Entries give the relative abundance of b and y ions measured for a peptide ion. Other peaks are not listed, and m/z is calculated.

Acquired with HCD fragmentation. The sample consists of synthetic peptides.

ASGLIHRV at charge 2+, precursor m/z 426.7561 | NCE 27
159.076(0.19) b2|216.098(0.11) b3|262.669(0.15) y4++|274.187(0.17) y2|319.211(0.11) y5++|329.182(0.18) b4
347.722(0.49) y6++|368.217(0.08) b7++|391.238(0.69) y7++|411.246(0.88) y3|442.266(0.02) b5|524.330(1.00) y4
579.325(0.03) b6|637.414(0.16) y5|694.436(0.68) y6|781.468(0.18) y7

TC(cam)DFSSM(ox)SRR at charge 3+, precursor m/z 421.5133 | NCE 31
175.119(0.51) y1|262.086(0.17) b2|326.663(0.08) y5++|370.179(0.33) y6++|377.113(0.03) b3|443.714(1.00) y7++
501.227(0.95) y8++|581.242(0.56) y9++

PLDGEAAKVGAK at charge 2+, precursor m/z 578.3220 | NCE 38
147.113(0.22) y1|211.144(0.46) b2|218.150(0.10) y2|275.171(0.32) y3|326.171(0.45) b3|374.240(0.45) y4
383.193(0.08) b4|415.740(0.06) y9++|473.254(0.06) y10++|502.335(0.35) y5|512.235(0.14) b5|529.796(0.04) y11++
573.372(0.26) y6|583.272(0.08) b6|644.409(0.39) y7|654.309(0.09) b7|773.452(0.10) y8|782.404(0.05) b8
830.473(0.52) y9|938.494(0.01) b10|945.500(1.00) y10|1058.584(0.43) y11

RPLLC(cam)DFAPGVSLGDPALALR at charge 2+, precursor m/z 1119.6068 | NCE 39
175.119(0.17) y1|254.161(0.03) b2|288.203(0.02) y2|359.240(0.02) y3|367.245(0.01) b3|472.324(0.01) y4
480.329(0.01) b4|543.361(0.01) y5|564.287(0.01) b10++|640.414(1.00) y6|755.387(0.20) b6|812.462(0.01) y8
848.430(0.01) b16++|902.455(0.02) b7|925.547(0.01) y9|973.492(0.06) b8|1012.579(0.01) y10|1127.567(0.01) b10
1226.635(0.02) b11|1265.721(0.03) y13|1313.667(0.01) b12|1336.758(0.01) y14|1426.751(0.01) b13|1483.827(0.05) y15
1598.800(0.18) b15

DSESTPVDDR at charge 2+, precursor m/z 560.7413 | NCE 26
203.066(0.07) b2|301.151(0.05) y5++|332.109(0.07) b3|520.189(0.05) b5|601.294(1.00) y5|702.342(0.24) y6
789.374(0.34) y7|918.416(0.15) y8

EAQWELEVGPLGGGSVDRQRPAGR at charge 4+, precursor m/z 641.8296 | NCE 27
175.119(0.01) y1|201.087(0.04) b2|280.835(0.02) y7+++|329.146(0.17) b3|400.230(0.01) y4|419.225(0.01) y12+++
420.749(0.04) y7++|438.232(0.02) y13+++|508.278(0.12) y15+++|515.225(0.04) b4|527.285(0.58) y16+++|560.308(0.44) y17+++
603.322(0.59) y18+++|628.334(0.01) y12++|641.017(1.00) y19+++|644.267(0.04) b5|656.845(0.03) y13++|684.031(0.82) y20+++
746.058(0.82) y21+++|757.352(0.02) b6|761.914(0.05) y15++|788.744(0.09) y22+++|790.424(0.09) y16++|812.423(0.02) y23+++
839.958(0.04) y17++|886.394(0.01) b7|904.480(0.02) y18++|961.022(0.02) y19++

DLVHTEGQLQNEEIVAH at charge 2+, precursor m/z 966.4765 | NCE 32
156.077(1.00) y1|227.114(0.59) y2|229.118(0.14) b2|326.182(0.26) y3|328.187(0.03) b3|439.266(0.07) y4
440.712(0.01) b8++|465.246(0.23) b4|497.254(0.03) b9++|561.283(0.03) b10++|566.293(0.14) b5|568.309(0.05) y5
618.304(0.06) b11++|682.826(0.16) b12++|695.336(0.11) b6|697.352(0.04) y6|747.347(0.08) b13++|752.357(0.06) b7
802.887(0.23) y14++|803.889(0.03) b14++|811.394(0.08) y7|852.421(0.04) y15++|880.416(0.21) b8|939.453(0.04) y8
993.500(0.16) b9|1052.537(0.05) y9|1121.559(0.14) b10|1235.601(0.05) b11|1237.617(0.09) y11|1364.644(0.03) b12
1366.660(0.06) y12|1467.707(0.06) y13|1493.687(0.06) b13

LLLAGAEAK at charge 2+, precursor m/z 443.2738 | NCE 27
147.113(0.01) y1|218.150(0.07) y2|227.175(0.42) b2|330.190(0.04) y7++|340.259(0.05) b3|347.193(0.02) y3
386.732(0.01) y8++|411.297(0.01) b4|418.230(0.02) y4|475.251(0.22) y5|546.288(0.41) y6|659.372(1.00) y7
772.456(0.13) y8